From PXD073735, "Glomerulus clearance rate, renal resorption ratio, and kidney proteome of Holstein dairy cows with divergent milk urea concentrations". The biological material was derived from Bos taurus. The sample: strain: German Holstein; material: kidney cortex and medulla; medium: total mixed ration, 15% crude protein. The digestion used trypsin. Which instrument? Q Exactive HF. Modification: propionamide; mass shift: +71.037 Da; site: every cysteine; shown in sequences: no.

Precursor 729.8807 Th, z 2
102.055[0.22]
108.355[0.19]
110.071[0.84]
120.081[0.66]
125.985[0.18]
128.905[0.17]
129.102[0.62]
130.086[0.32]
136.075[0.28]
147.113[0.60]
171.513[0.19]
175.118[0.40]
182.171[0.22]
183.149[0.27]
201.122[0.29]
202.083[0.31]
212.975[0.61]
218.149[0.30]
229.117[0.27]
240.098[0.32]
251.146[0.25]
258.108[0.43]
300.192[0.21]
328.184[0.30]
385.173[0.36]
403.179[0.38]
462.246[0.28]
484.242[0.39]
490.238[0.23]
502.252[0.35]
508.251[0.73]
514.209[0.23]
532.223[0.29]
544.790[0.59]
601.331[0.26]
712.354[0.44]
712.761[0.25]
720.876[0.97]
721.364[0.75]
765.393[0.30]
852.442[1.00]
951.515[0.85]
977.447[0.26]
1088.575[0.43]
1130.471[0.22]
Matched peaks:
147.113,y_1
218.149,y_2
852.442,y_8
951.515,y_9
1088.575,y_10
544.790,y_10++
601.331,y_11++
258.108,b_2
508.251,b_4
765.393,b_7
129.102,y_1-H2O
130.086,y_1-NH3
201.122,y_2-NH3
240.098,b_2-H2O
490.238,b_4-H2O
102.055,a_1
720.876,prec-H2O++
721.364,prec-NH3++
229.117,VE internal
110.071,imm(H)
120.081,imm(F)
Proposed peptide: EQLHVSAVETFAK [high, 99%]
Formula: C65H103N17O21; Matched intensity: 61%; Backbone bonds with an ion: 7 of 12; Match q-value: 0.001; Residues whose order the peaks leave open: E1-Q2, S6-A7, V8-F11